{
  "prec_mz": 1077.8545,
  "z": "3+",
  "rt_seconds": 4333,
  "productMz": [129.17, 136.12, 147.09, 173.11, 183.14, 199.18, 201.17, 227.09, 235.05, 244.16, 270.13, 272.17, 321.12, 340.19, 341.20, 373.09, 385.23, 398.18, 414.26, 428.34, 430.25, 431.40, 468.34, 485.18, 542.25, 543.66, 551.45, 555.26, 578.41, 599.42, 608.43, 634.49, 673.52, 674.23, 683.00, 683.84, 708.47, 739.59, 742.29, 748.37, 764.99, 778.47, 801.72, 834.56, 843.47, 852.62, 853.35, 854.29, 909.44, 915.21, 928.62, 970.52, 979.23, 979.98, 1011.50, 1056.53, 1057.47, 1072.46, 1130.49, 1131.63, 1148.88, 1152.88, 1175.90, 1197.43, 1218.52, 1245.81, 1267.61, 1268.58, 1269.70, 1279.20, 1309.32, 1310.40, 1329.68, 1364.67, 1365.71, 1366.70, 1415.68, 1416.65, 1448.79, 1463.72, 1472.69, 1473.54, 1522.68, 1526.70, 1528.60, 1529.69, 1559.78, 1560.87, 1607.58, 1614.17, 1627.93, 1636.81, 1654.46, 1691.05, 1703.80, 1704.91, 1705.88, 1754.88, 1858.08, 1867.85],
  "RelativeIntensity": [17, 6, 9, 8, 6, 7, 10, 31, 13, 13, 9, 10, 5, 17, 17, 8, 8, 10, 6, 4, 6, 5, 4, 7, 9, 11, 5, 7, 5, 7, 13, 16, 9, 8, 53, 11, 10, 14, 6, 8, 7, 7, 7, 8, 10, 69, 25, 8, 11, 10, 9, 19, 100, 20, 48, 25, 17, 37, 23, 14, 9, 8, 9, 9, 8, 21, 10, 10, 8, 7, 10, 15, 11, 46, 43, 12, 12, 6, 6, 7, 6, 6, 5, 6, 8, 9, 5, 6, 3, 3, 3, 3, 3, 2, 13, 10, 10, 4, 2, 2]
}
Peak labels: 173.11 a2, 183.14 b2-H2O, 201.17 b2, 270.13 a3, 272.17 y2, 555.26 y5, 634.49 y11++, 683.00 y12++, 708.47 b13++, 739.59 y13++, 742.29 b7, 764.99 b14++, 843.47 y15-H2O++ or b23-H2O+++, 852.62 y15++, 909.44 y16++, 928.62 y8 or b9, 979.23 y26+++, 1011.50 y27+++, 1130.49 y10, 1131.63 y10 isotope, 1152.88 y20++ or b21++, 1245.81 y22++, 1267.61 y11, 1268.58 b12-H2O, 1269.70 b12-H2O isotope, 1364.67 y12, 1365.71 y12 isotope, 1528.60 b14, 1529.69 b28++, 1607.58 b15-H2O, 1703.80 y15, 1704.91 y15 isotope, 1754.88 b16, 1867.85 b17
Peptide matches:
1) EAPSTQKGEDQDEIPELPHSDLEMGILPR | high
Modified residues: none; Chemical formula: C137H219N37O51S; Monoisotopic mass: 3230.5401 Da; Mass error: +0.5 ppm; Intensity explained: 50%; Order not fixed by the main ion series: E1-A2, S4-K7, G8-E13, P15-E16, S20-M24, G25-L27

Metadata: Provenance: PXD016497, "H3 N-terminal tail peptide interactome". The sample analysed here came from Xenopus laevis. Conditions of this sample: material: egg extract; extract: biotinylated H3.3 N-terminal tail peptide pull-down, streptavidin beads. Protease used: trypsin. Peptides were fragmented with HCD and the spectra were recorded on Orbitrap Fusion. Fragments were measured at unit resolution, so match them within 0.5 m/z.